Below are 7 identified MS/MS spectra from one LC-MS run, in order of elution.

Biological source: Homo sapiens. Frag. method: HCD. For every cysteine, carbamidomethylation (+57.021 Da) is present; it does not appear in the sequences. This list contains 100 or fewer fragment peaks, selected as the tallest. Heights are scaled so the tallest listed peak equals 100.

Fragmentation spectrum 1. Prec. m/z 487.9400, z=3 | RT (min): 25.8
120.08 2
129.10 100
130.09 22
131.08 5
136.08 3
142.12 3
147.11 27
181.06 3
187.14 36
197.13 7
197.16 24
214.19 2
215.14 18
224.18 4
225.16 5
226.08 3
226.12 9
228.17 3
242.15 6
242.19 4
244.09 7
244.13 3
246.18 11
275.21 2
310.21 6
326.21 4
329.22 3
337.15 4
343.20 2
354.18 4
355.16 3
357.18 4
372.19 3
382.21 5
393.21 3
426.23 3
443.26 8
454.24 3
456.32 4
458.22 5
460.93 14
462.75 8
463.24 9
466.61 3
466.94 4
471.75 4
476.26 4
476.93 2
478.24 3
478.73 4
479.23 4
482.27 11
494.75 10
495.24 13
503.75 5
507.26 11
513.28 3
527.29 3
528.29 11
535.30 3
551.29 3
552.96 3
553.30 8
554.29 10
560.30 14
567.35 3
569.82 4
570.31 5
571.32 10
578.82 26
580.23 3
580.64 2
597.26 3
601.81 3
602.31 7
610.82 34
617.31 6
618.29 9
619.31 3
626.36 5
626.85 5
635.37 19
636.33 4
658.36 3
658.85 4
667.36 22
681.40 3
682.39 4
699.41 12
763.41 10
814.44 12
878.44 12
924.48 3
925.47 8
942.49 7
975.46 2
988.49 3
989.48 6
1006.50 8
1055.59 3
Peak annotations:
| m/z | ion |
|---|---|
| 147.11 | y1 +K |
| 246.18 | y2 +V |
| 393.21 | y3 +M[Oxidation] |
| 507.26 | y4 +N |
| 763.41 | y6 +KQ |
| 382.21 | y6++ |
| 878.44 | y7 +D |
| 1006.50 | y8 +Q |
| 503.75 | y8++ |
| 560.30 | y9++ +L |
| 610.82 | y10++ +T |
| 667.36 | y11++ +I |
| 242.19 | b2 +KI |
| 456.32 | b4 +TL |
| 699.41 | b6 +QD |
| 535.30 | b9++ +KQN |
| 658.36 | b11++ +M[Oxidation]V |
| 129.10 | y1-H2O |
| 130.09 | y1-NH3 |
| 228.17 | y2-H2O |
| 329.22 | y3-CH4SO |
| 443.26 | y4-CH4SO |
| 571.32 | y5-CH4SO |
| 618.29 | y5-NH3 |
| 814.44 | y7-CH4SO |
| 988.49 | y8-H2O |
| 989.48 | y8-NH3 |
| 471.75 | y8-CH4SO++ |
| 494.75 | y8-H2O++ |
| 495.24 | y8-NH3++ |
| 1055.59 | y9-CH4SO |
| 528.29 | y9-CH4SO++ |
| 551.29 | y9-H2O++ |
| 578.82 | y10-CH4SO++ |
| 601.81 | y10-H2O++ |
| 602.31 | y10-NH3++ |
| 658.85 | y11-NH3++ |
| 224.18 | b2-H2O |
| 225.16 | b2-NH3 |
| 326.21 | b3-NH3 |
| 567.35 | b5-NH3 |
| 681.40 | b6-H2O |
| 682.39 | b6-NH3 |
| 214.19 | a2 |
| 466.61 | prec-CH4SO+++ |
| 482.27 | prec-NH3+++ |
| 343.20 | TLQ internal |
| 357.18 | LQD internal |
| 372.19 | QDK internal |
| 458.22 | TLQD internal |
| 466.94 | prec-CH4SO+++ iso1 |
Best hit: KITLQDKQNM[Oxidation]VK
Posterior probability: 0.99
Matched intensity: 62% | Stretches of unproven order: K7-Q8

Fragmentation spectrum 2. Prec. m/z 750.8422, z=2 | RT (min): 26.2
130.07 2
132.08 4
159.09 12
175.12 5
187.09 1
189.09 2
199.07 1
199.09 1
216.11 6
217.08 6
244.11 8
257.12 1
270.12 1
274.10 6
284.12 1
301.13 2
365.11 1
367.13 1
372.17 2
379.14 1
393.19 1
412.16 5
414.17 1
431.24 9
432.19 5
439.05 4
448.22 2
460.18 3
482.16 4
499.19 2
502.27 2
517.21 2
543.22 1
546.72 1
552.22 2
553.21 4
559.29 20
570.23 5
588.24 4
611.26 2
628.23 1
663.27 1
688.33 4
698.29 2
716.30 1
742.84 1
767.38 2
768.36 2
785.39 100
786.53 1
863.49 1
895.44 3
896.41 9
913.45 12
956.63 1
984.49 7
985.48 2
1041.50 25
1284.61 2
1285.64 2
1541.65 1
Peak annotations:
| m/z | ion |
|---|---|
| 175.12 | y1 +R |
| 431.24 | y4 +GAQ |
| 502.27 | y5 +A |
| 559.29 | y6 +G |
| 688.33 | y7 +E |
| 785.39 | y8 +P |
| 393.19 | y8++ |
| 913.45 | y9 +Q |
| 984.49 | y10 +A |
| 1041.50 | y11 +G |
| 1284.61 | y13 +GW |
| 217.08 | b2 +SE |
| 274.10 | b3 +G |
| 460.18 | b4 +W |
| 517.21 | b5 +G |
| 588.24 | b6 +A |
| 716.30 | b7 +Q |
| 767.38 | y8-H2O |
| 768.36 | y8-NH3 |
| 895.44 | y9-H2O |
| 896.41 | y9-NH3 |
| 448.22 | y9-H2O++ |
| 199.07 | b2-H2O |
| 499.19 | b5-H2O |
| 570.23 | b6-H2O |
| 698.29 | b7-H2O |
| 189.09 | a2 |
| 432.19 | a4 |
| 216.11 | GW-CO internal |
| 244.11 | GW internal |
| 257.12 | GAQ internal |
| 284.12 | PEG internal |
| 301.13 | GWG internal |
| 372.17 | GWGA internal |
| 159.09 | immonium W |
Best hit: SEGWGAQPEGAGAQR
Posterior probability: 0.99
Matched intensity: 85% | Stretches of unproven order: S1-E2, G12-Q14

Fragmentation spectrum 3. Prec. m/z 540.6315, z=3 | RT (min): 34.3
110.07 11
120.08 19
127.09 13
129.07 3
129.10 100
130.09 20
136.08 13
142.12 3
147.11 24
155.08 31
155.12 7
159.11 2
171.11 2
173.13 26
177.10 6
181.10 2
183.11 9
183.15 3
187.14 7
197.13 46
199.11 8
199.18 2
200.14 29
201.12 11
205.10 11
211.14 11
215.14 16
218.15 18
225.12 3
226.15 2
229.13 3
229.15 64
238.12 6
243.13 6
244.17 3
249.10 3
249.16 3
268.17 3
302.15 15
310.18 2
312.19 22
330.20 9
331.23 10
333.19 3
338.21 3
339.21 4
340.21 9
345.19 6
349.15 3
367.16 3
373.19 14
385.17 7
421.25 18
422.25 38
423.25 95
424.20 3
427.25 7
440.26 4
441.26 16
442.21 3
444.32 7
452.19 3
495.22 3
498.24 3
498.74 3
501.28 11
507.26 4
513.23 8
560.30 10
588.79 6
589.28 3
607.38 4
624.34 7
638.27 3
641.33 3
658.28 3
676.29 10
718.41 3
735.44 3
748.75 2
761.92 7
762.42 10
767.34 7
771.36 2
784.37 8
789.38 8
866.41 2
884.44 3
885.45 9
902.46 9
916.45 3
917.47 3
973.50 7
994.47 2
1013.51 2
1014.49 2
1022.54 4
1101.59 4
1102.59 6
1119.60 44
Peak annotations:
| m/z | ion |
|---|---|
| 147.11 | y1 +K |
| 218.15 | y2 +A |
| 331.23 | y3 +L |
| 444.32 | y4 +L |
| 607.38 | y5 +Y |
| 735.44 | y6 +Q |
| 1022.54 | y9 +GTE |
| 1119.60 | y10 +P |
| 560.30 | y10++ |
| 761.92 | y14++ |
| 155.08 | b2 +PG |
| 302.15 | b3 +F |
| 373.19 | b4 +A |
| 501.28 | b5 +K |
| 885.45 | b9 |
| 1013.51 | b10 +Q |
| 507.26 | b10++ |
| 588.79 | b11++ +Y |
| 129.10 | y1-H2O |
| 130.09 | y1-NH3 |
| 200.14 | y2-H2O |
| 201.12 | y2-NH3 |
| 718.41 | y6-NH3 |
| 1101.59 | y10-H2O |
| 1102.59 | y10-NH3 |
| 498.24 | b10-H2O++ |
| 498.74 | b10-NH3++ |
| 127.09 | a2 |
| 345.19 | a4 |
| 385.17 | PGTE internal |
| 513.23 | PGTEQ internal |
| 676.29 | PGTEQY internal |
| 120.08 | immonium F |
| 136.08 | immonium Y |
| 762.42 | y14++ iso1 |
Best hit: PGFAKPGTEQYLLAK
Posterior probability: 0.99
Matched intensity: 45% | Stretches of unproven order: G7-E9

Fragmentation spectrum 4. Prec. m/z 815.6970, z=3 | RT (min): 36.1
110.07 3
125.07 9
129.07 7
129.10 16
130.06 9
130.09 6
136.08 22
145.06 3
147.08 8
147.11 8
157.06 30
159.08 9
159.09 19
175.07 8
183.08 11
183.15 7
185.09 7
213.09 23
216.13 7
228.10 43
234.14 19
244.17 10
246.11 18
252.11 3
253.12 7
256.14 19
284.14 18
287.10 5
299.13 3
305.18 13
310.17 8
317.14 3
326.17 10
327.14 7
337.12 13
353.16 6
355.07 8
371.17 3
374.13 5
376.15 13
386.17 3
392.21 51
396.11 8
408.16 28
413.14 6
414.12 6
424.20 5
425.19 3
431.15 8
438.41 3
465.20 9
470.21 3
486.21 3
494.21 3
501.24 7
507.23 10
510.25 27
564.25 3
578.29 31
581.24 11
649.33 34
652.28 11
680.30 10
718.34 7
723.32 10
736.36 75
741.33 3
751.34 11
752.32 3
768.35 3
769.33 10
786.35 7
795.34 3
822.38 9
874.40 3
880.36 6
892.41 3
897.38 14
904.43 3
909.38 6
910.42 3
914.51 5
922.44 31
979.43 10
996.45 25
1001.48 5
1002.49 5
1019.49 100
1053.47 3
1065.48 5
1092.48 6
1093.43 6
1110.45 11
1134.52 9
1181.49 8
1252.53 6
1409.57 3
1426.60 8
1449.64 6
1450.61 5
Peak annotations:
| m/z | ion |
|---|---|
| 147.11 | y1 +K |
| 234.14 | y2 +S |
| 305.18 | y3 +A |
| 392.21 | y4 +S |
| 578.29 | y5 +W |
| 649.33 | y6 +A |
| 736.36 | y7 +S |
| 922.44 | y8 +W |
| 1019.49 | y9 +P |
| 510.25 | y9++ |
| 1134.52 | y10 +D |
| 1449.64 | y14 |
| 175.07 | b2 +SS |
| 246.11 | b3 +A |
| 317.14 | b4 +A |
| 769.33 | b8 |
| 897.38 | b9 +Q |
| 996.45 | b10 +V |
| 1053.47 | b11 +G |
| 1426.60 | b15 |
| 129.10 | y1-H2O |
| 130.09 | y1-NH3 |
| 216.13 | y2-H2O |
| 904.43 | y8-H2O |
| 1001.48 | y9-H2O |
| 501.24 | y9-H2O++ |
| 157.06 | b2-H2O |
| 228.10 | b3-H2O |
| 299.13 | b4-H2O |
| 386.17 | b5-H2O |
| 880.36 | b9-NH3 |
| 979.43 | b10-NH3 |
| 1409.57 | b15-NH3 |
| 147.08 | a2 |
| 741.33 | a8 |
| 145.06 | GS internal |
| 159.08 | SA internal |
| 185.09 | DP-CO internal |
| 213.09 | DP internal |
| 252.11 | NH internal |
| 256.14 | PW-CO internal |
| 284.14 | PW internal |
| 287.10 | GND internal |
| 353.16 | PWS-H2O internal |
| 371.17 | PWS internal |
| 374.13 | SGND internal |
| 494.21 | NNHQ internal |
| 110.07 | immonium H |
| 159.09 | immonium W |
| 1002.49 | y9-H2O iso1 |
Best hit: SSAASNNHQVGSGNDPWSAWSASK
Posterior probability: 0.99
Matched intensity: 67% | Stretches of unproven order: S5-H8, S12-N14

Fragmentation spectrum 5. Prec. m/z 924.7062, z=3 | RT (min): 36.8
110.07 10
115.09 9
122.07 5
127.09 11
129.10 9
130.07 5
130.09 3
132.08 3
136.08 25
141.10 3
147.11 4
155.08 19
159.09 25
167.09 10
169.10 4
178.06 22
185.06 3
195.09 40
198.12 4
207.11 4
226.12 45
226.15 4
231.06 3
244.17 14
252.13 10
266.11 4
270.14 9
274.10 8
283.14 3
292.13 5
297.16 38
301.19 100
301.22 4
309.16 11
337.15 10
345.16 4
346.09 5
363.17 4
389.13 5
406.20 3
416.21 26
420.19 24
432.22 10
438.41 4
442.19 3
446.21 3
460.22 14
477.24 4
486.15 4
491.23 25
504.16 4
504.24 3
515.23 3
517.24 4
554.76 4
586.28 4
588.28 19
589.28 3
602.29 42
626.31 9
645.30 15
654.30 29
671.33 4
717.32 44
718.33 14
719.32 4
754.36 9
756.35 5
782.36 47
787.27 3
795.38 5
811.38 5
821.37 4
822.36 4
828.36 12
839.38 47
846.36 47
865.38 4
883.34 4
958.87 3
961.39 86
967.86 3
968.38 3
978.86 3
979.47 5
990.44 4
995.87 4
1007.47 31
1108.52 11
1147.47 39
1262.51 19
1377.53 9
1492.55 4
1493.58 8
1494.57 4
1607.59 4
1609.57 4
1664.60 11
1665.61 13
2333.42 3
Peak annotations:
| m/z | ion |
|---|---|
| 147.11 | y1 +K |
| 244.17 | y2 +P |
| 301.19 | y3 +G |
| 416.21 | y4 +D |
| 602.29 | y5 +W |
| 717.32 | y6 +D |
| 846.36 | y7 +E |
| 961.39 | y8 +D |
| 1147.47 | y9 +W |
| 1262.51 | y10 +D |
| 1377.53 | y11 +D |
| 1492.55 | y12 +D |
| 1607.59 | y13 +D |
| 1664.60 | y14 +G |
| 995.87 | y18++ |
| 195.09 | b2 +GH |
| 491.23 | b5 +PQA |
| 654.30 | b6 +Y |
| 782.36 | b7 +Q |
| 839.38 | b8 +G |
| 1007.47 | b10 +PA |
| 504.24 | b10++ |
| 1108.52 | b11 +T |
| 554.76 | b11++ |
| 129.10 | y1-H2O |
| 130.09 | y1-NH3 |
| 226.15 | y2-H2O |
| 828.36 | y7-H2O |
| 821.37 | b8-H2O |
| 822.36 | b8-NH3 |
| 990.44 | b10-NH3 |
| 1493.58 | b15-NH3 |
| 167.09 | a2 |
| 626.31 | a6 |
| 754.36 | a7 |
| 811.38 | a8 |
| 979.47 | a10 |
| 127.09 | GP-CO internal |
| 141.10 | PA-CO internal |
| 155.08 | GP internal |
| 169.10 | PA internal |
| 198.12 | PQ-CO internal |
| 226.12 | PQ internal |
| 231.06 | DD internal |
| 252.13 | PAT-H2O internal |
| 270.14 | PAT internal |
| 274.10 | TGD internal |
| 283.14 | QGP internal |
| 292.13 | YQ internal |
| 297.16 | PQA internal |
| 346.09 | DDD internal |
| 389.13 | TGDD internal |
| 442.19 | PATGD internal |
| 460.22 | PQAY internal |
| 588.28 | PQAYQ internal |
| 645.30 | PQAYQG internal |
| 110.07 | immonium H |
| 136.08 | immonium Y |
| 159.09 | immonium W |
| 1665.61 | y14 iso1 |
Best hit: GHPQAYQGPATGDDDDWDEDWDGPK
Posterior probability: 0.99
Matched intensity: 83% | Stretches of unproven order: G1-H2, P3-A5, P9-A10

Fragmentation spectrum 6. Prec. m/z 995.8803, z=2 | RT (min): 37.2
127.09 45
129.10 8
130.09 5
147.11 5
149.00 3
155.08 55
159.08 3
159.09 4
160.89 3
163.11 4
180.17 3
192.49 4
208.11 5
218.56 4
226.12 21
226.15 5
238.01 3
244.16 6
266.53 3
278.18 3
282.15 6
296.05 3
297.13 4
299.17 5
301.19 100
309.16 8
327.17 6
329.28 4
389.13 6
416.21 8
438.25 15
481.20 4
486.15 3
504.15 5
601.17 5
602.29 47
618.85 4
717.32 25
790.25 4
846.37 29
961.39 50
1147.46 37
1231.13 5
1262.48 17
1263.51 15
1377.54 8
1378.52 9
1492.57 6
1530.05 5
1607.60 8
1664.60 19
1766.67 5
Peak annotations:
| m/z | ion |
|---|---|
| 147.11 | y1 +K |
| 244.16 | y2 +P |
| 301.19 | y3 +G |
| 416.21 | y4 +D |
| 602.29 | y5 +W |
| 717.32 | y6 +D |
| 846.37 | y7 +E |
| 961.39 | y8 +D |
| 1147.46 | y9 +W |
| 1262.48 | y10 +D |
| 1377.54 | y11 +D |
| 1664.60 | y14 +GDD |
| 155.08 | b2 +GP |
| 226.12 | b3 +A |
| 327.17 | b4 +T |
| 129.10 | y1-H2O |
| 130.09 | y1-NH3 |
| 226.15 | y2-H2O |
| 208.11 | b3-H2O |
| 309.16 | b4-H2O |
| 481.20 | b6-H2O |
| 127.09 | a2 |
| 299.17 | a4 |
| 389.13 | TGDD internal |
| 159.09 | immonium W |
Best hit: GPATGDDDDWDEDWDGPK
Posterior probability: 0.99
Matched intensity: 79% | Stretches of unproven order: G1-P2, G5-D7

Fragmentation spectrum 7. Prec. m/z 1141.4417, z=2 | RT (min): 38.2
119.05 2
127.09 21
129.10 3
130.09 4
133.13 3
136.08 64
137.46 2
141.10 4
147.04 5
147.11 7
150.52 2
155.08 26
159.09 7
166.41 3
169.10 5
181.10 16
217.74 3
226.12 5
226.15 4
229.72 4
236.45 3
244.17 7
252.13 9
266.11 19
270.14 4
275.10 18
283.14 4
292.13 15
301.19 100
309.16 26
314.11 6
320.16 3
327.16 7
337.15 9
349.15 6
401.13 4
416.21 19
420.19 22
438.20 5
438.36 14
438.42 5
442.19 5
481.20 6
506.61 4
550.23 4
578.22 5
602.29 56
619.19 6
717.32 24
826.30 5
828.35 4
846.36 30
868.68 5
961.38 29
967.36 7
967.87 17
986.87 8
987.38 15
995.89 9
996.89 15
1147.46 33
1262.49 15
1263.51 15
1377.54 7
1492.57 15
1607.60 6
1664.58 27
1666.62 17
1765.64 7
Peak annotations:
| m/z | ion |
|---|---|
| 147.11 | y1 +K |
| 244.17 | y2 +P |
| 301.19 | y3 +G |
| 416.21 | y4 +D |
| 602.29 | y5 +W |
| 717.32 | y6 +D |
| 846.36 | y7 +E |
| 961.38 | y8 +D |
| 1147.46 | y9 +W |
| 1262.49 | y10 +D |
| 1377.54 | y11 +D |
| 1492.57 | y12 +D |
| 1607.60 | y13 +D |
| 1664.58 | y14 +G |
| 1765.64 | y15 +T |
| 967.36 | y17++ +PA |
| 995.89 | y18++ +G |
| 292.13 | b2 +YQ |
| 349.15 | b3 +G |
| 129.10 | y1-H2O |
| 130.09 | y1-NH3 |
| 226.15 | y2-H2O |
| 828.35 | y7-H2O |
| 986.87 | y18-H2O++ |
| 987.38 | y18-NH3++ |
| 275.10 | b2-NH3 |
| 127.09 | GP-CO internal |
| 141.10 | PA-CO internal |
| 155.08 | GP internal |
| 169.10 | PA internal |
| 226.12 | GPA internal |
| 252.13 | PAT-H2O internal |
| 270.14 | PAT internal |
| 283.14 | QGP internal |
| 327.16 | GPAT internal |
| 442.19 | PATGD internal |
| 136.08 | immonium Y |
| 159.09 | immonium W |
Best hit: YQGPATGDDDDWDEDWDGPK
Posterior probability: 0.99
Matched intensity: 72% | Stretches of unproven order: Y1-Q2, P4-A5